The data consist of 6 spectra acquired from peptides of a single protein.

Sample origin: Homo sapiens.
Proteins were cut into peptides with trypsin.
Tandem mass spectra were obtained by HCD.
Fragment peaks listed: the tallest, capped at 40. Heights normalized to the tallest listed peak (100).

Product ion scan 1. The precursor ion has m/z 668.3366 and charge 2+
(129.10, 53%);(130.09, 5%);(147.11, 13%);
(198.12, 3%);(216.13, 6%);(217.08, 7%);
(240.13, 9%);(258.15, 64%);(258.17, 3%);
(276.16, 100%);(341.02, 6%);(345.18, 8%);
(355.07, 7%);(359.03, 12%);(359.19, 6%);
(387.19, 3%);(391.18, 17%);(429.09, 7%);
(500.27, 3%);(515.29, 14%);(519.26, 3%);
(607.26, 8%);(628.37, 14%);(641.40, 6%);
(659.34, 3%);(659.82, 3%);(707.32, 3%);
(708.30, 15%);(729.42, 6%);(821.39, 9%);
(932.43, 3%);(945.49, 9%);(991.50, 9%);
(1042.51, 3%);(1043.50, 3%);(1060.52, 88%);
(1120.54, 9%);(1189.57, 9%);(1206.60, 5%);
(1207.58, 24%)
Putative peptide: KSEGLITSEN[Deamidated]EK
Estimated probability: 99%
Fragment ions:
(129.10, 53%) [y1-18];(130.09, 5%) [y1-17];(147.11, 13%) [y1];
(198.12, 3%) [b2-18];(216.13, 6%) [b2];(217.08, 7%) [int(SE)];
(240.13, 9%) [?];(258.15, 64%) [y2-18];(258.17, 3%) [?];
(276.16, 100%) [y2];(341.02, 6%) [?];(345.18, 8%) [b3];
(355.07, 7%) [?];(359.03, 12%) [?];(359.19, 6%) [?];
(387.19, 3%) [int(SEGL)];(391.18, 17%) [y3];(429.09, 7%) [?];
(500.27, 3%) [?];(515.29, 14%) [b5];(519.26, 3%) [?];
(607.26, 8%) [y5];(628.37, 14%) [b6];(641.40, 6%) [?];
(659.34, 3%) [precursor-18^2+];(659.82, 3%) [precursor-17^2+];(707.32, 3%) [?];
(708.30, 15%) [y6];(729.42, 6%) [b7];(821.39, 9%) [y7];
(932.43, 3%) [?];(945.49, 9%) [b9];(991.50, 9%) [y9];
(1042.51, 3%) [b10-18];(1043.50, 3%) [b10-17];(1060.52, 88%) [b10];
(1120.54, 9%) [y10];(1189.57, 9%) [b11];(1206.60, 5%) [?];
(1207.58, 24%) [y11]

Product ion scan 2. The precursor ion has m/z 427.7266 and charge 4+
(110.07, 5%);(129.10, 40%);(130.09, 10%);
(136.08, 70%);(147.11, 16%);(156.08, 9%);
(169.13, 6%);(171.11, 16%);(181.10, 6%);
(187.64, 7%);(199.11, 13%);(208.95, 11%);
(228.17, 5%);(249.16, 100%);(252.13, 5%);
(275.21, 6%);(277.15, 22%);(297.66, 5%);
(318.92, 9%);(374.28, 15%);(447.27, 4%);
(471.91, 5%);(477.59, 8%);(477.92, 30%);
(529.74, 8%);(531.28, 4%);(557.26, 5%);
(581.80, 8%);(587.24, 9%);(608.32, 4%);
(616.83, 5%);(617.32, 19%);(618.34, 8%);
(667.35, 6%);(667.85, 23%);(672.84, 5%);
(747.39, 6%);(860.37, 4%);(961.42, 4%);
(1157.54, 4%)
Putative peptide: IYPTATGEKEEN[Deamidated]VKK
Estimated probability: 99%
Fragment ions:
(110.07, 5%) [?];(129.10, 40%) [y1-18];(130.09, 10%) [y1-17];
(136.08, 70%) [Imm-Y];(147.11, 16%) [y1];(156.08, 9%) [?];
(169.13, 6%) [?];(171.11, 16%) [int(PT-28)];(181.10, 6%) [int(PT-18)];
(187.64, 7%) [y3^2+];(199.11, 13%) [int(PT)];(208.95, 11%) [?];
(228.17, 5%) [int(VK)];(249.16, 100%) [a2];(252.13, 5%) [?];
(275.21, 6%) [y2];(277.15, 22%) [b2];(297.66, 5%) [?];
(318.92, 9%) [?];(374.28, 15%) [y3];(447.27, 4%) [?];
(471.91, 5%) [?];(477.59, 8%) [?];(477.92, 30%) [y13^3+];
(529.74, 8%) [?];(531.28, 4%) [y9^2+];(557.26, 5%) [int(PTATGE)];
(581.80, 8%) [y10^2+];(587.24, 9%) [?];(608.32, 4%) [y11-18^2+];
(616.83, 5%) [?];(617.32, 19%) [y11^2+];(618.34, 8%) [?];
(667.35, 6%) [?];(667.85, 23%) [y12^2+];(672.84, 5%) [?];
(747.39, 6%) [y6];(860.37, 4%) [?];(961.42, 4%) [?];
(1157.54, 4%) [?]

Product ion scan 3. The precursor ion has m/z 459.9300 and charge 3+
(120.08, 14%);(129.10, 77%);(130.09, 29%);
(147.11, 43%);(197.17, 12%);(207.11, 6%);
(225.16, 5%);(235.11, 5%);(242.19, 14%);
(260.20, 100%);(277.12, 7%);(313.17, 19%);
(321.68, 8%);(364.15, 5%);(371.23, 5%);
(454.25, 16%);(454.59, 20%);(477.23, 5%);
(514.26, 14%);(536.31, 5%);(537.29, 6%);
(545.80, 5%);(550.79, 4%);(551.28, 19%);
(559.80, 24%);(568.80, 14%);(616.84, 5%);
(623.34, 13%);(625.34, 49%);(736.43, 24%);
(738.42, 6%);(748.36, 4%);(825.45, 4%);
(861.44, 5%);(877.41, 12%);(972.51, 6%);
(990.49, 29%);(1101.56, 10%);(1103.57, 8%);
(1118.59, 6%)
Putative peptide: KLERN[Deamidated]LSFEIK
Estimated probability: 99%
Fragment ions:
(120.08, 14%) [Imm-F];(129.10, 77%) [y1-18];(130.09, 29%) [y1-17];
(147.11, 43%) [y1];(197.17, 12%) [?];(207.11, 6%) [int(SF-28)];
(225.16, 5%) [b2-17];(235.11, 5%) [int(SF)];(242.19, 14%) [b2];
(260.20, 100%) [y2];(277.12, 7%) [int(FE)];(313.17, 19%) [b5-17^2+];
(321.68, 8%) [b5^2+];(364.15, 5%) [int(SFE)];(371.23, 5%) [b3];
(454.25, 16%) [precursor-17^3+];(454.59, 20%) [precursor-17^3+ isotope];(477.23, 5%) [int(LSFE)];
(514.26, 14%) [int(LERN[Deamidated])];(536.31, 5%) [y4];(537.29, 6%) [?];
(545.80, 5%) [?];(550.79, 4%) [b9-18^2+];(551.28, 19%) [b9-17^2+];
(559.80, 24%) [b9^2+];(568.80, 14%) [y9^2+];(616.84, 5%) [y10-17^2+];
(623.34, 13%) [y5];(625.34, 49%) [y10^2+];(736.43, 24%) [y6];
(738.42, 6%) [b6-17];(748.36, 4%) [?];(825.45, 4%) [b7-17];
(861.44, 5%) [?];(877.41, 12%) [?];(972.51, 6%) [b8-17];
(990.49, 29%) [?];(1101.56, 10%) [b9-17];(1103.57, 8%) [?];
(1118.59, 6%) [b9]

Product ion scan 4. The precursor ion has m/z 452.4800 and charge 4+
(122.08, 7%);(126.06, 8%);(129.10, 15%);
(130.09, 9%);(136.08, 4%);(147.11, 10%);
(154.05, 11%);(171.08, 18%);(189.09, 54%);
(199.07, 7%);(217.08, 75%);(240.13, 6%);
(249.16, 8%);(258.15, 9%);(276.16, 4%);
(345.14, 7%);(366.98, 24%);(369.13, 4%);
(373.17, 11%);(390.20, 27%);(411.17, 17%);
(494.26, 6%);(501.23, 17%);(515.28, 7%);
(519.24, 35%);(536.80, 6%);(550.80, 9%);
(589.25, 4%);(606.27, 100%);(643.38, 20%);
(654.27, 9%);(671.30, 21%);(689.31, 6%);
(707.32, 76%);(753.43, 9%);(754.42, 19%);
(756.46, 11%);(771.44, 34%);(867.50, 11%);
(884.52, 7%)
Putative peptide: SEQKKSEGLITSENEK
Estimated probability: 90%
Fragment ions:
(122.08, 7%) [?];(126.06, 8%) [?];(129.10, 15%) [y1-18];
(130.09, 9%) [y1-17];(136.08, 4%) [?];(147.11, 10%) [y1];
(154.05, 11%) [?];(171.08, 18%) [?];(189.09, 54%) [a2];
(199.07, 7%) [b2-18];(217.08, 75%) [b2];(240.13, 6%) [?];
(249.16, 8%) [?];(258.15, 9%) [y2-18];(276.16, 4%) [y2];
(345.14, 7%) [b3];(366.98, 24%) [?];(369.13, 4%) [?];
(373.17, 11%) [y3-17];(390.20, 27%) [y3];(411.17, 17%) [?];
(494.26, 6%) [b9^2+];(501.23, 17%) [y4-18];(515.28, 7%) [?];
(519.24, 35%) [y4];(536.80, 6%) [?];(550.80, 9%) [b10^2+];
(589.25, 4%) [y5-17];(606.27, 100%) [y5];(643.38, 20%) [?];
(654.27, 9%) [?];(671.30, 21%) [?];(689.31, 6%) [y6-18];
(707.32, 76%) [y6];(753.43, 9%) [?];(754.42, 19%) [?];
(756.46, 11%) [?];(771.44, 34%) [?];(867.50, 11%) [?];
(884.52, 7%) [?]

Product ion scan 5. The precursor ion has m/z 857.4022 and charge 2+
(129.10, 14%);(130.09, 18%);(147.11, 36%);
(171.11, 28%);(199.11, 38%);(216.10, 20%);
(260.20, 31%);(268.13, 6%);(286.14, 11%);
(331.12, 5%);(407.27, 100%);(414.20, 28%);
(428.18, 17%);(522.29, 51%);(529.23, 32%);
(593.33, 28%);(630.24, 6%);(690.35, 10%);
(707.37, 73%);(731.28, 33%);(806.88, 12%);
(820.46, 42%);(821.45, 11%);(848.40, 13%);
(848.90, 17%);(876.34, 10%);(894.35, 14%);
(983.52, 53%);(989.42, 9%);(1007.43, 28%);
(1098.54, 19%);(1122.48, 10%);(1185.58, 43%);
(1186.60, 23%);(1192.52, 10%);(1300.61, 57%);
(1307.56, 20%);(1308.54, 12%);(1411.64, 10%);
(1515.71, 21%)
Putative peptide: TPSQDSDYINAN[Deamidated]FIK
Estimated probability: 99%
Fragment ions:
(129.10, 14%) [y1-18];(130.09, 18%) [y1-17];(147.11, 36%) [y1];
(171.11, 28%) [a2];(199.11, 38%) [b2];(216.10, 20%) [int(SQ)];
(260.20, 31%) [y2];(268.13, 6%) [b3-18];(286.14, 11%) [b3];
(331.12, 5%) [int(SQD)];(407.27, 100%) [y3];(414.20, 28%) [b4];
(428.18, 17%) [int(PSQD)];(522.29, 51%) [y4];(529.23, 32%) [b5];
(593.33, 28%) [y5];(630.24, 6%) [int(PSQDSD)];(690.35, 10%) [y6-17];
(707.37, 73%) [y6];(731.28, 33%) [b7];(806.88, 12%) [y14^2+];
(820.46, 42%) [y7];(821.45, 11%) [?];(848.40, 13%) [precursor-18^2+];
(848.90, 17%) [precursor-17^2+];(876.34, 10%) [b8-18];(894.35, 14%) [b8];
(983.52, 53%) [y8];(989.42, 9%) [b9-18];(1007.43, 28%) [b9];
(1098.54, 19%) [y9];(1122.48, 10%) [?];(1185.58, 43%) [y10];
(1186.60, 23%) [?];(1192.52, 10%) [b11];(1300.61, 57%) [y11];
(1307.56, 20%) [?];(1308.54, 12%) [?];(1411.64, 10%) [y12-17];
(1515.71, 21%) [y13]

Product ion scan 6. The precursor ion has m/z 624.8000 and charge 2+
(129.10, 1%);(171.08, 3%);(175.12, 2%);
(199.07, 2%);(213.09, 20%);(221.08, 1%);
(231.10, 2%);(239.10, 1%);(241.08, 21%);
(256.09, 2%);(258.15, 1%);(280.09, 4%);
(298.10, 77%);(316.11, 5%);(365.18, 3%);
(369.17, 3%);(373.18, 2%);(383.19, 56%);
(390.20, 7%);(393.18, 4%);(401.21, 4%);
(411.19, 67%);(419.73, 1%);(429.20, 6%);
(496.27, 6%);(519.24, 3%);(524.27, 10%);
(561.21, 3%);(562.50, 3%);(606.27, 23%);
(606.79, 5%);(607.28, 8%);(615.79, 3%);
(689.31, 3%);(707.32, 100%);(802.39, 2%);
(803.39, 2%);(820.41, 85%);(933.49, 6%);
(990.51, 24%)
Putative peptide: [Acetyl]-SEGLITSENEK
Estimated probability: 99%
Fragment ions:
(129.10, 1%) [y1-18];(171.08, 3%) [?];(175.12, 2%) [?];
(199.07, 2%) [?];(213.09, 20%) [?];(221.08, 1%) [?];
(231.10, 2%) [a2];(239.10, 1%) [?];(241.08, 21%) [b2-18];
(256.09, 2%) [?];(258.15, 1%) [y2-18];(280.09, 4%) [?];
(298.10, 77%) [b3-18];(316.11, 5%) [b3];(365.18, 3%) [?];
(369.17, 3%) [?];(373.18, 2%) [y3-17];(383.19, 56%) [?];
(390.20, 7%) [y3];(393.18, 4%) [?];(401.21, 4%) [a4];
(411.19, 67%) [b4-18];(419.73, 1%) [?];(429.20, 6%) [b4];
(496.27, 6%) [?];(519.24, 3%) [y4];(524.27, 10%) [b5-18];
(561.21, 3%) [?];(562.50, 3%) [?];(606.27, 23%) [y5];
(606.79, 5%) [?];(607.28, 8%) [?];(615.79, 3%) [precursor-18^2+];
(689.31, 3%) [y6-18];(707.32, 100%) [y6];(802.39, 2%) [y7-18];
(803.39, 2%) [?];(820.41, 85%) [y7];(933.49, 6%) [y8];
(990.51, 24%) [y9]

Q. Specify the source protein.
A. Tyrosine-protein phosphatase non-receptor type 12 (PTPN12, Q05209).

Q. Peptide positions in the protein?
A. IYPTATGEKEENVKK (47-61), TPSQDSDYINANFIK (81-95), KLERNLSFEIK (429-439), SEQKKSEGLITSENEK (708-723), KSEGLITSENEK (712-723), SEGLITSENEK (713-723).

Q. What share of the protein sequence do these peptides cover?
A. 57/780 residues (7%).